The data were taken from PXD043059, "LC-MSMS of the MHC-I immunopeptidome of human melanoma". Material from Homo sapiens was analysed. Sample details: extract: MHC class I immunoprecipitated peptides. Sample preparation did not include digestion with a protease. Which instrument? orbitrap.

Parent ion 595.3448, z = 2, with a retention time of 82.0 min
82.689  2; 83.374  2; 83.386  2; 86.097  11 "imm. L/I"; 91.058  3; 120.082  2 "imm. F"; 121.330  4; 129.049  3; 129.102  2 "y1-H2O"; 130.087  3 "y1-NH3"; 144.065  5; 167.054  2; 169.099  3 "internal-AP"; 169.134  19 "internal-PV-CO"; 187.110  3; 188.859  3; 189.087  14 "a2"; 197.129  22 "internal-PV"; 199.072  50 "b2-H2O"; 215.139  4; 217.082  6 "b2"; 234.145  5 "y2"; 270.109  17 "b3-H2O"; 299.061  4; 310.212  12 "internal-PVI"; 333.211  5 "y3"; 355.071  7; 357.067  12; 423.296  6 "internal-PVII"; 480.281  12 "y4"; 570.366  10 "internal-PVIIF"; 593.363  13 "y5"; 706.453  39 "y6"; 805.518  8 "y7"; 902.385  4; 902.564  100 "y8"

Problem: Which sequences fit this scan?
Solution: DTAPVIIFVSK (confidence 99%)

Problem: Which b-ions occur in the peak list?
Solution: b2.

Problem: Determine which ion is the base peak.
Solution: m/z 902.564 represents y8, namely the last 8 residues (PVIIFVSK), charge 1+.

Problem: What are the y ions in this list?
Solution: y2, y3, y4, y5, y6, y7 and y8.